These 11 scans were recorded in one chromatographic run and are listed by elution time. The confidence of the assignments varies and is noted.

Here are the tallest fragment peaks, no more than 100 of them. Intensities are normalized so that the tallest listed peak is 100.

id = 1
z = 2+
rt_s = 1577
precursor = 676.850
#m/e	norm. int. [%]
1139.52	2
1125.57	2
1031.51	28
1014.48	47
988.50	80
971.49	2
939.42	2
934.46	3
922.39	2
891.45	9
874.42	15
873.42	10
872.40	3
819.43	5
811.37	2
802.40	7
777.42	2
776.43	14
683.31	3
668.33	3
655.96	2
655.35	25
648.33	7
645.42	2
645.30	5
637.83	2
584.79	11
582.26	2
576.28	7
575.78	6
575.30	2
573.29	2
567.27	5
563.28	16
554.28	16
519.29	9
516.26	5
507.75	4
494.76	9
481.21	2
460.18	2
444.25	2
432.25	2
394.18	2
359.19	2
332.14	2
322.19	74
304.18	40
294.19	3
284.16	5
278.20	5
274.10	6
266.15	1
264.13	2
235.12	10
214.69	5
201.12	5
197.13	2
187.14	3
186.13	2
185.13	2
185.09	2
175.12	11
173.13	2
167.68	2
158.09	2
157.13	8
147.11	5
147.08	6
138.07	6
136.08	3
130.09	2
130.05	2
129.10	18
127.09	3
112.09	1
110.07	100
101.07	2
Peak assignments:
| m/z | ion |
|---|---|
| 110.07 | Imm-H |
| 112.09 | Imm-R-NH3 |
| 157.13 | a2 |
| 158.09 | y1-NH3 |
| 173.13 | int SI-CO |
| 175.12 | y1 |
| 185.13 | b2 |
| 201.12 | int SI |
| 235.12 | int HP |
| 294.19 | a3 |
| 304.18 | b3-H2O |
| 322.19 | b3 |
| 432.25 | y4 |
| 507.75 | y9-NH3^2+ |
| 516.26 | y9^2+ |
| 519.29 | y5 |
| 575.78 | y10-H2O^2+ |
| 576.28 | y10-NH3^2+ |
| 584.79 | y10^2+ |
| 648.33 | y6 |
| 668.33 | prec-NH3^2+ |
| 802.40 | y7-NH3 |
| 819.43 | y7 |
| 934.46 | y8 |
| 1014.48 | y9-NH3 |
| 1031.51 | y9 |
Suggested sequence: ALHPDK(carb)ESSIGR
Chance of being right: 85%
Modifications: carbamylation on K6
Theoretical neutral mass: 1351.6844 Da
Bonds covered: 8 of 11
Precursor neutral mass: 1351.685 Da
Order not shown by the fragments: A1-L2, S9-G11

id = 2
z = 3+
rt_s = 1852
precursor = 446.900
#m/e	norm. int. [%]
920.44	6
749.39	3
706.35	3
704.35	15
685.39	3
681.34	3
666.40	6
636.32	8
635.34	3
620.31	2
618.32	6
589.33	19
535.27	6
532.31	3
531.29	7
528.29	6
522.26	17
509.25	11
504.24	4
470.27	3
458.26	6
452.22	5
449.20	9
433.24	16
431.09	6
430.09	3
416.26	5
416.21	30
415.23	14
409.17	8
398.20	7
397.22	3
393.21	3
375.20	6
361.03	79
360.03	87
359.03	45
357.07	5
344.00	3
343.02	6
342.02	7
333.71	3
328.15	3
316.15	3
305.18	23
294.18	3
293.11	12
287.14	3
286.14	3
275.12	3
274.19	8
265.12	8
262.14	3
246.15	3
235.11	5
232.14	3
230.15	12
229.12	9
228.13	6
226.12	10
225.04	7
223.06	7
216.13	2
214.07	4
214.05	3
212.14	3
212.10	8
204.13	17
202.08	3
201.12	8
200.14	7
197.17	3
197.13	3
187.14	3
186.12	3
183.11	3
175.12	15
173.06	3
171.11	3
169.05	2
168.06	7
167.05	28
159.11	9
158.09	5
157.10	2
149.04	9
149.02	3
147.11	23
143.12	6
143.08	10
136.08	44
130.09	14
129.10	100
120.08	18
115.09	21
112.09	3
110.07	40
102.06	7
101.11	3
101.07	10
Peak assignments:
| m/z | ion |
|---|---|
| 101.07 | Imm-Q |
| 101.11 | Imm-K |
| 102.06 | Imm-E |
| 129.10 | y1-H2O |
| 130.09 | y1-NH3 |
| 136.08 | Imm-Y |
| 147.11 | y1 |
| 186.12 | y2-H2O |
| 204.13 | y2 |
| 212.14 | b2-H2O |
| 230.15 | b2 |
| 286.14 | int LN(deam)G |
| 287.14 | int QTG |
| 305.18 | y3 |
| 375.20 | b3-H2O |
| 393.21 | b3 |
| 415.23 | y4-H2O |
| 416.21 | y4-NH3 |
| 433.24 | y4 |
| 504.24 | b4-H2O |
| 509.25 | b9-NH3^2+ |
| 522.26 | b4 |
| 532.31 | y5 |
| 589.33 | y6 |
| 618.32 | b5-NH3 |
| 635.34 | b5 |
| 704.35 | y7 |
Suggested sequence: TKYELN(deam)GVQTGK
Chance of being right: 99%
Modifications: deamidation on N6
Theoretical neutral mass: 1337.6827 Da
Bonds covered: 10 of 11
Organism: Dreissena polymorpha
Precursor neutral mass: 1337.678 Da
Order not shown by the fragments: T1-K2

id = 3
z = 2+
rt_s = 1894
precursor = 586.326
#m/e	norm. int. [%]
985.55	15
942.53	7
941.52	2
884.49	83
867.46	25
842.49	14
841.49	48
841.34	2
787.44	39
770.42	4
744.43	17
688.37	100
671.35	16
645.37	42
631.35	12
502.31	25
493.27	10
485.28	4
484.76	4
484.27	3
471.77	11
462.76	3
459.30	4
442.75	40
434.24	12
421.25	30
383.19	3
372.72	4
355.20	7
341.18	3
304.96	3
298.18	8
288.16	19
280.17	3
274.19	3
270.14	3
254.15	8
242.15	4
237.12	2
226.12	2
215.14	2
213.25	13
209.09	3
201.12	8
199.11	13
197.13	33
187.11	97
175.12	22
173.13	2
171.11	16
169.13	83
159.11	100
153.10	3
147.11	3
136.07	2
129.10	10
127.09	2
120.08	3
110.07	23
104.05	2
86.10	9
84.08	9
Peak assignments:
| m/z | ion |
|---|---|
| 159.11 | a2 |
| 169.13 | int PV-CO |
| 171.11 | int TP-CO |
| 173.13 | int VT-CO |
| 175.12 | y1 |
| 187.11 | b2 |
| 197.13 | int PV |
| 199.11 | int TP |
| 201.12 | int VT |
| 254.15 | int PVG |
| 270.14 | b3-H2O |
| 274.19 | y2 |
| 280.17 | int VTP-H2O |
| 288.16 | b3 |
| 298.18 | int VTP |
| 355.20 | int TPVG |
| 383.19 | int PVGE |
| 434.24 | y8-NH3^2+ |
| 442.75 | y8^2+ |
| 484.27 | b5 |
| 484.76 | y9-NH3^2+ |
| 485.28 | y4-NH3 |
| 493.27 | y9^2+ |
| 502.31 | y4 |
| 631.35 | y5 |
| 671.35 | y6-NH3 |
| 688.37 | y6 |
| 770.42 | y7-NH3 |
| 787.44 | y7 |
| 867.46 | y8-NH3 |
| 884.49 | y8 |
| 985.55 | y9 |
Suggested sequence: SVTPVGEGK(carb)VR
Chance of being right: 90%
Modifications: carbamylation on K9
Theoretical neutral mass: 1170.6357 Da
Bonds covered: 8 of 10
Organism: Dreissena polymorpha
Precursor neutral mass: 1170.637 Da
Order not shown by the fragments: S1-V2, G8-K9

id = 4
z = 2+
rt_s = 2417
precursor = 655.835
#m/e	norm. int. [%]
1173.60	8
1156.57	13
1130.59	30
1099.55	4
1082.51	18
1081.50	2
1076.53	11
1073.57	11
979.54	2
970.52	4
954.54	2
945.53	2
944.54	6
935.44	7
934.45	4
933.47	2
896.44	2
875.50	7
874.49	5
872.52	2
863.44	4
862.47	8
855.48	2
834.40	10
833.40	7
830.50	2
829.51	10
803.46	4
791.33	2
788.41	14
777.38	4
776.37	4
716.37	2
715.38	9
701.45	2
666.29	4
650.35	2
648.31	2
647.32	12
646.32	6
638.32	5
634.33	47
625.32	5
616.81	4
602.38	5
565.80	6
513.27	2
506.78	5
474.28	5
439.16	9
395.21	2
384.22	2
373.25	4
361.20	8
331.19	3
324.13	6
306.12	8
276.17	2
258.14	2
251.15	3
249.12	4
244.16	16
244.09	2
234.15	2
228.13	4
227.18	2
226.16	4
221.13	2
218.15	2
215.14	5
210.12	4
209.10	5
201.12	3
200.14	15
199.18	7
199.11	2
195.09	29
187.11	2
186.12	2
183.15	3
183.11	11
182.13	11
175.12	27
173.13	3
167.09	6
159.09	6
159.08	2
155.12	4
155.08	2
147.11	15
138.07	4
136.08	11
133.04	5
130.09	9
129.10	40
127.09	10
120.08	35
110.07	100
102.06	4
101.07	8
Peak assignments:
| m/z | ion |
|---|---|
| 101.07 | Imm-Q |
| 102.06 | Imm-E |
| 110.07 | Imm-H |
| 159.09 | Imm-W |
| 167.09 | a2 |
| 175.12 | y1 |
| 195.09 | b2 |
| 306.12 | b3-H2O |
| 324.13 | b3 |
| 361.20 | y2 |
| 439.16 | b4 |
| 474.28 | y3 |
| 647.32 | prec-NH3^2+ |
| 666.29 | b6 |
| 855.48 | y6-NH3 |
| 872.52 | y6 |
| 970.52 | y7-NH3 |
| 1099.55 | y8-NH3 |
| 1156.57 | y9-NH3 |
| 1173.60 | y9 |
Suggested sequence: HGEDQVK(carb)IWR
Chance of being right: 80%
Precursor neutral mass: 1309.655 Da

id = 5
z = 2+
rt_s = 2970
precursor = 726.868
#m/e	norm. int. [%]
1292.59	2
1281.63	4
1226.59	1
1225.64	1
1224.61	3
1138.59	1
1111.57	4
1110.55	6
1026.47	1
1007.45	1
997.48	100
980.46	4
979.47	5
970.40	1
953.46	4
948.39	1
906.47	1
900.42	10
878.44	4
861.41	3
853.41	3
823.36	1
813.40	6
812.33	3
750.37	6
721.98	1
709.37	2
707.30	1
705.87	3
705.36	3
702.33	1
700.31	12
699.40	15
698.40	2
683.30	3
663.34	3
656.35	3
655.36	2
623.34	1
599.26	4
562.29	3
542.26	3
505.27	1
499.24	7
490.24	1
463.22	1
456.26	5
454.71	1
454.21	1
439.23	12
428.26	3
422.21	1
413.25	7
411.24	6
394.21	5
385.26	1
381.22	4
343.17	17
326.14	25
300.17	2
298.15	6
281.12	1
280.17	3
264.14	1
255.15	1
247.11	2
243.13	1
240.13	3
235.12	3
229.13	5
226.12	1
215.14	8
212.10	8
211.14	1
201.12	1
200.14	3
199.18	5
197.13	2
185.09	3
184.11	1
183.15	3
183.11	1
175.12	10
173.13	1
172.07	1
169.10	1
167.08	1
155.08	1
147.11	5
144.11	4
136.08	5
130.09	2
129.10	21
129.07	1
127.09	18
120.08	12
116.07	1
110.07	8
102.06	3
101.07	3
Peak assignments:
| m/z | ion |
|---|---|
| 136.08 | Imm-Y |
| 144.11 | a1 |
| 167.08 | int PS-H2O |
| 172.07 | int GN |
| 173.13 | int SI-CO |
| 175.12 | y1 |
| 183.11 | int SI-H2O |
| 183.15 | int LP-CO |
| 185.09 | int PS |
| 197.13 | int IT-H2O |
| 201.12 | int SI |
| 211.14 | int LP |
| 212.10 | b2-NH3 |
| 215.14 | int IT |
| 229.13 | b2 |
| 326.14 | b3-NH3 |
| 343.17 | b3 |
| 422.21 | y3-NH3 |
| 428.26 | a4 |
| 439.23 | y3 |
| 456.26 | b4 |
| 490.24 | y8-H2O^2+ |
| 499.24 | y8^2+ |
| 599.26 | y4 |
| 700.31 | y5 |
| 813.40 | y6 |
| 900.42 | y7 |
| 979.47 | y8-H2O |
| 980.46 | y8-NH3 |
| 997.48 | y8 |
| 1110.55 | y9 |
| 1224.61 | y10 |
| 1281.63 | y11 |
Suggested sequence: K(carb)GNLPSITC(cam)TYR
Chance of being right: 90%
Modifications: carbamylation on K1 and carbamidomethylation on C9
Theoretical neutral mass: 1451.7191 Da
Bonds covered: 10 of 11
Organism: Dreissena polymorpha
Precursor neutral mass: 1451.721 Da
Order not shown by the fragments: T10-Y11

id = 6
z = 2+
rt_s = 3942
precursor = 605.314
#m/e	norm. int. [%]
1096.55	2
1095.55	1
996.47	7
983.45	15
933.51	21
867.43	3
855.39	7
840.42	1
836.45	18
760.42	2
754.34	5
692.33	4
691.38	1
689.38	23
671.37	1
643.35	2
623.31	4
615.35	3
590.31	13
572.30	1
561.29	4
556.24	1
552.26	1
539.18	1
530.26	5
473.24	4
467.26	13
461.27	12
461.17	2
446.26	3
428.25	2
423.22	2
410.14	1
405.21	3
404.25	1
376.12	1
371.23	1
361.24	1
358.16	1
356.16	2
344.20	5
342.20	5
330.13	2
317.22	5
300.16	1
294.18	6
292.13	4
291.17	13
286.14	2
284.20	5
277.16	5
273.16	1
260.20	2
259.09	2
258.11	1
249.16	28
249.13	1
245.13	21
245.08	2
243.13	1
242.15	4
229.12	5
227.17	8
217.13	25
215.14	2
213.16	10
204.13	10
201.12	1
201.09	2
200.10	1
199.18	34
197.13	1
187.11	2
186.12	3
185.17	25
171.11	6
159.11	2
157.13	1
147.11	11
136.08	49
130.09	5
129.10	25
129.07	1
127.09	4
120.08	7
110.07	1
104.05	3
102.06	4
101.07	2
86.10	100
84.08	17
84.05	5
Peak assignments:
| m/z | ion |
|---|---|
| 84.05 | Imm-E-H2O |
| 84.08 | Imm-K-NH3 |
| 86.10 | Imm-L/I |
| 102.06 | Imm-E |
| 104.05 | Imm-M |
| 120.08 | Imm-F |
| 129.10 | y1-H2O |
| 130.09 | y1-NH3 |
| 147.11 | y1 |
| 185.17 | a2 |
| 213.16 | b2 |
| 277.16 | y2-NH3 |
| 294.18 | y2 |
| 330.13 | int AEE |
| 342.20 | b3 |
| 405.21 | y3-H2O |
| 423.22 | y3 |
| 461.17 | int MAEE |
| 473.24 | int VEIM |
| 552.26 | y4 |
| 623.31 | y5 |
| 754.34 | y6 |
| 867.43 | y7 |
| 996.47 | y8 |
Suggested sequence: IVEIMAEEFK with an M+1 precursor
Chance of being right: 99%
Modifications: none
Theoretical neutral mass: 1207.6159 Da
Bonds covered: 8 of 9
Organism: Dreissena polymorpha
Precursor neutral mass: 1208.613 Da (M+1 peak)
Order not shown by the fragments: I1-V2

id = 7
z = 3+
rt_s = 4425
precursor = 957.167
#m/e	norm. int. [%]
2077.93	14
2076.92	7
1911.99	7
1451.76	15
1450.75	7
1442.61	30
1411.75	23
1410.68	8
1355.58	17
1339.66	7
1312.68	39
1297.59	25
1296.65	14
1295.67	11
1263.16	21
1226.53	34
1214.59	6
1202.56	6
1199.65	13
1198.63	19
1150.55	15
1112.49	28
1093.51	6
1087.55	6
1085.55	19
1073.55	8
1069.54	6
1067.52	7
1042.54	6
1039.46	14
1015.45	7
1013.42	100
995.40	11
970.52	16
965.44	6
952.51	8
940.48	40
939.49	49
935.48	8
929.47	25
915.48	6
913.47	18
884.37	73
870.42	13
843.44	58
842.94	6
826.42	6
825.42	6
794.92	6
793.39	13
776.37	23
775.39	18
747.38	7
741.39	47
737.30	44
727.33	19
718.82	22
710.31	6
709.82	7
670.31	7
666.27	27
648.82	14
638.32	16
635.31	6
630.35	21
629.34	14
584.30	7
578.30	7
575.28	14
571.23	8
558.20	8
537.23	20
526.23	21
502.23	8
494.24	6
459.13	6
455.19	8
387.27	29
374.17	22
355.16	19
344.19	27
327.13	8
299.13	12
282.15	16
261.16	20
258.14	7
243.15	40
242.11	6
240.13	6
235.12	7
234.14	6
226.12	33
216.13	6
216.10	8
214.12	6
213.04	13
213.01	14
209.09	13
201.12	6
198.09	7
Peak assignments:
| m/z | ion |
|---|---|
| 226.12 | b2-NH3 |
| 240.13 | int SGL-H2O |
| 243.15 | b2 |
| 258.14 | int SGL |
| 261.16 | y2 |
| 327.13 | int PDN |
| 344.19 | b3 |
| 355.16 | int PQE |
| 502.23 | int PQEF |
| 629.34 | y5 |
| 635.31 | b12-H2O^2+ |
| 940.48 | b8-H2O |
| 952.51 | y8-H2O |
| 970.52 | y8 |
| 1069.54 | b10-NH3 |
| 1085.55 | y9 |
| 1198.63 | y10 |
| 1263.16 | y23^2+ |
| 1295.67 | y11-NH3 |
| 1312.68 | y11 |
| 1411.75 | y12 |
Suggested sequence: NKTPQEFLGANSGLVNLDELVRPDNK with an M+1 precursor
Chance of being right: 90%
Modifications: none
Theoretical neutral mass: 2867.4777 Da
Bonds covered: 9 of 25
Organism: Dreissena polymorpha
Precursor neutral mass: 2868.479 Da (M+1 peak)
Order not shown by the fragments: N1-K2, P4-L14, E19-V21, R22-D24, N25-K26

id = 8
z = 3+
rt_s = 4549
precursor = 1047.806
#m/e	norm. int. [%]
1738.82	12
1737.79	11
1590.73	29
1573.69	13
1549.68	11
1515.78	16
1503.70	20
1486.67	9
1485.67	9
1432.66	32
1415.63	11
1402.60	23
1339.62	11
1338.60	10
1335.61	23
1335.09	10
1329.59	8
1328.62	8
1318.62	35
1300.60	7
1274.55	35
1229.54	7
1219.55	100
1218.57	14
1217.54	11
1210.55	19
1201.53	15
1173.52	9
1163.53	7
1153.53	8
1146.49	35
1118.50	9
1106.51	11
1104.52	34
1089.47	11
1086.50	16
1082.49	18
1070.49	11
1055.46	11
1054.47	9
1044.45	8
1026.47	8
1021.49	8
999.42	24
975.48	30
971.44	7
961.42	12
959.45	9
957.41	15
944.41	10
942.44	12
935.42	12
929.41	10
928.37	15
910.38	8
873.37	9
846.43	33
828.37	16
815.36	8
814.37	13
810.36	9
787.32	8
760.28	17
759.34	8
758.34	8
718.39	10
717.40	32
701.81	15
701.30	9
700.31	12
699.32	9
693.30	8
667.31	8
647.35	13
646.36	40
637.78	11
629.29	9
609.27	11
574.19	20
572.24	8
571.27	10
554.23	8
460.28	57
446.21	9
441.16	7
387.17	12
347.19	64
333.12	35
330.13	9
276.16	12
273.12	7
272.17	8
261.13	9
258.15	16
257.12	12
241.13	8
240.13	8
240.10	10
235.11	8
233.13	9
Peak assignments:
| m/z | ion |
|---|---|
| 233.13 | int M(ox)L-CO |
| 235.11 | int FS |
| 257.12 | int QQ |
| 258.15 | y2-H2O |
| 261.13 | int M(ox)L |
| 273.12 | int SAN |
| 276.16 | y2 |
| 330.13 | int EEA |
| 333.12 | b3 |
| 347.19 | y3 |
| 387.17 | int EAW |
| 446.21 | b4 |
| 460.28 | y4 |
| 637.78 | b11^2+ |
| 646.36 | y5 |
| 693.30 | b12-NH3^2+ |
| 701.81 | b12^2+ |
| 717.40 | y6 |
| 810.36 | b14-NH3^2+ |
| 846.43 | y7 |
| 910.38 | b8-H2O |
| 928.37 | b8 |
| 935.42 | b9-CH4SO |
| 975.48 | y8 |
| 999.42 | b9 |
| 1082.49 | b10-CH4SO |
| 1086.50 | y9-H2O |
| 1104.52 | y9 |
| 1106.51 | y19^2+ |
| 1146.49 | b10 |
| 1201.53 | y10-H2O |
| 1210.55 | b11-CH4SO |
| 1218.57 | y21^2+ |
| 1219.55 | y10 |
| 1274.55 | b11 |
| 1300.60 | y11-H2O |
| 1318.62 | y11 |
| 1338.60 | y23-H2O^2+ |
| 1402.60 | b12 |
| 1415.63 | y12-NH3 |
| 1432.66 | y12 |
| 1485.67 | y13-H2O |
| 1486.67 | y13-NH3 |
| 1503.70 | y13 |
| 1549.68 | b13 |
| 1573.69 | y14-NH3 |
| 1590.73 | y14 |
| 1737.79 | y15 |
Suggested sequence: GQM(ox)LEESHAFQQFSANVDEEEAWIAEK with an M+2 precursor
Chance of being right: 99%
Modifications: oxidation on M3
Theoretical neutral mass: 3138.3877 Da
Bonds covered: 21 of 26
Precursor neutral mass: 3140.396 Da (M+2 peak)
Order not shown by the fragments: G1-M3, S7-H8, E26-K27

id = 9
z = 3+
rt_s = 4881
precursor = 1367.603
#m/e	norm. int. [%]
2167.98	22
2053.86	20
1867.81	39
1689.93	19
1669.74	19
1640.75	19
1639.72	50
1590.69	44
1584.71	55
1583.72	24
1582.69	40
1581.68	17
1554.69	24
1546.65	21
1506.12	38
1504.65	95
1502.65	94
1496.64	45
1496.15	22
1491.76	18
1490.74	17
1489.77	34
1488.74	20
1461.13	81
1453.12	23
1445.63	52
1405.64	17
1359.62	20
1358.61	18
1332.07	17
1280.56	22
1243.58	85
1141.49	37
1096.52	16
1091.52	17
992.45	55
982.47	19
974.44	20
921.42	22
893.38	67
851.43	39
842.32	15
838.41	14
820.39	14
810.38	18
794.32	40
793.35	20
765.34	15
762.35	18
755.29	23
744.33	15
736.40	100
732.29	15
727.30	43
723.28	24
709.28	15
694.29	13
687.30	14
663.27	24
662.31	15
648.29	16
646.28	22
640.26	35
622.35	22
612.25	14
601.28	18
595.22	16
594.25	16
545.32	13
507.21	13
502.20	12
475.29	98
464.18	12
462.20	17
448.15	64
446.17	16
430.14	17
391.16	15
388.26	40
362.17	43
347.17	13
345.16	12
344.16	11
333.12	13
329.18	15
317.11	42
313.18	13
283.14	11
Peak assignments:
| m/z | ion |
|---|---|
| 317.11 | int GGSD |
| 329.18 | int SIQ |
| 333.12 | int MGGS |
| 344.16 | int PYT-H2O |
| 345.16 | int VMGG |
| 347.17 | int FQA |
| 362.17 | int PYT |
| 388.26 | y3 |
| 391.16 | int DFQ |
| 462.20 | int DFQA |
| 464.18 | int SDFN |
| 475.29 | y4 |
| 622.35 | y5 |
| 646.28 | b7 |
| 736.40 | y6 |
| 755.29 | int PYTYDD |
| 793.35 | b8 |
| 851.43 | y7 |
| 921.42 | b9 |
| 974.44 | b10-H2O |
| 982.47 | y8 |
| 992.45 | b10 |
| 1091.52 | b11 |
| 1096.52 | y9 |
| 1141.49 | y19^2+ |
| 1243.58 | y10 |
| 1280.56 | y21^2+ |
| 1358.61 | y11 |
| 1359.62 | y11 isotope |
| 1445.63 | y12 |
| 1461.13 | y24^2+ |
| 1496.15 | y25-NH3^2+ |
| 1496.64 | y25-NH3^2+ isotope |
| 1502.65 | y13 |
| 1504.65 | y25^2+ |
| 1639.72 | y14 |
| 1867.81 | y16 |
| 2053.86 | y17 |
Suggested sequence: VVMGGSDFQAVSPYTYDDLWNNHGSDFNMDNFSIQK with an M+2 precursor
Chance of being right: 99%
Modifications: none
Theoretical neutral mass: 4097.7836 Da
Bonds covered: 22 of 35
Organism: Dreissena polymorpha
Precursor neutral mass: 4099.787 Da (M+2 peak)
Order not shown by the fragments: V1-D7, P13-T15, Y16-D17, D18-L19, I34-K36

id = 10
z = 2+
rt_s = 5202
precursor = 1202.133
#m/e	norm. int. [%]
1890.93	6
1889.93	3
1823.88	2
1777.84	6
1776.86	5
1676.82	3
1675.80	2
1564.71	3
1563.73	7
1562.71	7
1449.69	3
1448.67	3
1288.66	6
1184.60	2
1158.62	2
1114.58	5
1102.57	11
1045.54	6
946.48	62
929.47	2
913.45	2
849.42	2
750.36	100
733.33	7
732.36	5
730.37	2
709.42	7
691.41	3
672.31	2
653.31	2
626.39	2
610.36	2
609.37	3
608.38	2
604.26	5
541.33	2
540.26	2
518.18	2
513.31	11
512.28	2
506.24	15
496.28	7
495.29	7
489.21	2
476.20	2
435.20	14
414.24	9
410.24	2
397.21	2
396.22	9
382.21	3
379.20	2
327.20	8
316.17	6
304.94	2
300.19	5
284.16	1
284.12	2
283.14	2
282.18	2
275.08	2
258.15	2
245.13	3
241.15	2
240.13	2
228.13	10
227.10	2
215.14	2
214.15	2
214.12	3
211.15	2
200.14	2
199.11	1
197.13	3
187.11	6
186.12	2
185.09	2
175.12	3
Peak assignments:
| m/z | ion |
|---|---|
| 186.12 | int NV-CO |
| 187.11 | b2 |
| 197.13 | int VP |
| 200.14 | int IN-CO |
| 214.12 | int NV |
| 215.14 | int LT |
| 228.13 | int IN |
| 245.13 | int PF |
| 258.15 | y2-NH3 |
| 275.08 | int NC(cam) |
| 282.18 | b3-H2O |
| 300.19 | b3 |
| 316.17 | int PFA |
| 327.20 | int VIN |
| 396.22 | b4-H2O |
| 397.21 | b4-NH3 |
| 414.24 | b4 |
| 435.20 | y3 |
| 476.20 | int PFAC(cam) |
| 489.21 | y4-NH3 |
| 495.29 | b5-H2O |
| 496.28 | b5-NH3 |
| 506.24 | y4 |
| 513.31 | b5 |
| 604.26 | int PFAC(cam)Q |
| 608.38 | b6-H2O |
| 609.37 | b6-NH3 |
| 626.39 | b6 |
| 653.31 | y5 |
| 672.31 | int PVPFAC(cam) |
| 709.42 | b7-H2O |
| 733.33 | y6-NH3 |
| 750.36 | y6 |
| 849.42 | y7 |
| 929.47 | y8-NH3 |
| 946.48 | y8 |
| 1045.54 | y9 |
| 1102.57 | y10 |
| 1114.58 | b10 |
| 1288.66 | y11 |
| 1448.67 | y12 |
| 1562.71 | y13 |
| 1675.80 | y14 |
| 1776.86 | y15 |
| 1889.93 | y16 |
| 1890.93 | y16 isotope |
Suggested sequence: SVINVLTLNC(cam)WGVPVPFAC(cam)QK with an M+1 precursor
Chance of being right: 90%
Modifications: carbamidomethylation on C10 and carbamidomethylation on C19
Theoretical neutral mass: 2401.2286 Da
Bonds covered: 17 of 20
Organism: Dreissena polymorpha
Precursor neutral mass: 2402.251 Da (M+1 peak)
Order not shown by the fragments: S1-V2, C19-K21

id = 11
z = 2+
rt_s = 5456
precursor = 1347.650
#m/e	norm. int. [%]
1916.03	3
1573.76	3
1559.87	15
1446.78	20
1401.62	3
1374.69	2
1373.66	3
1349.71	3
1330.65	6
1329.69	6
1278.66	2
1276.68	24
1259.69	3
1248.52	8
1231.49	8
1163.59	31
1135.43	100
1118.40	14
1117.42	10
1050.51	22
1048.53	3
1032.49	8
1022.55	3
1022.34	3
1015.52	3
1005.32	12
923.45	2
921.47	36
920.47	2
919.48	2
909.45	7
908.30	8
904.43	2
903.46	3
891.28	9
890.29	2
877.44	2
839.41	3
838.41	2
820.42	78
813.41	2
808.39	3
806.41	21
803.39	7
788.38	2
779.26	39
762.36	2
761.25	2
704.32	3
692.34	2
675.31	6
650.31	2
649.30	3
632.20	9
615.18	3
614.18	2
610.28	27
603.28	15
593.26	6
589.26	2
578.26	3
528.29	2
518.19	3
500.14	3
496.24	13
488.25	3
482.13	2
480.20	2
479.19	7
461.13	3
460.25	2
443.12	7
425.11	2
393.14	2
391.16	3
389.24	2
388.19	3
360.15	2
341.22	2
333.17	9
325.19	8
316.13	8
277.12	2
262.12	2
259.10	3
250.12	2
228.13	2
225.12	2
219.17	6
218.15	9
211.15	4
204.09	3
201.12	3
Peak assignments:
| m/z | ion |
|---|---|
| 201.12 | y2-NH3 |
| 211.15 | int PI |
| 218.15 | y2 |
| 228.13 | int NL |
| 259.10 | int SGN |
| 262.12 | int NF |
| 277.12 | int FE |
| 325.19 | int PIN |
| 333.17 | y3 |
| 341.22 | int NLL |
| 360.15 | int TSGN |
| 391.16 | int NFE |
| 393.14 | int NYD |
| 443.12 | b4-H2O |
| 461.13 | b4 |
| 488.25 | int PINY |
| 496.24 | y4 |
| 500.14 | b5-H2O |
| 593.26 | y5-NH3 |
| 603.28 | int PINYD |
| 610.28 | y5 |
| 614.18 | b6-H2O |
| 615.18 | b6-NH3 |
| 632.20 | b6 |
| 761.25 | b7-H2O |
| 779.26 | b7 |
| 803.39 | y7-NH3 |
| 820.42 | y7 |
| 890.29 | b8-H2O |
| 891.28 | b8-NH3 |
| 903.46 | y8-H2O |
| 904.43 | y8-NH3 |
| 908.30 | b8 |
| 921.47 | y8 |
| 1005.32 | b9-NH3 |
| 1032.49 | y9-H2O |
| 1050.51 | y9 |
| 1117.42 | b10-H2O |
| 1118.40 | b10-NH3 |
| 1135.43 | b10 |
| 1163.59 | y10 |
| 1231.49 | b11-NH3 |
| 1248.52 | b11 |
| 1276.68 | y11 |
| 1329.69 | y12-H2O |
| 1446.78 | y13 |
| 1559.87 | y14 |
| 1916.03 | y17 |
Suggested sequence: C(pyrocam)ETSGNFENLLVALLETPINYDAK
Chance of being right: 70%
Precursor neutral mass: 2693.285 Da

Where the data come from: The material is from Dreissena polymorpha. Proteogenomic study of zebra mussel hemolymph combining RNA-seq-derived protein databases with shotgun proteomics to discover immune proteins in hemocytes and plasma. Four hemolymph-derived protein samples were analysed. The proteins were cleaved with trypsin. The spectra were recorded on Q Exactive.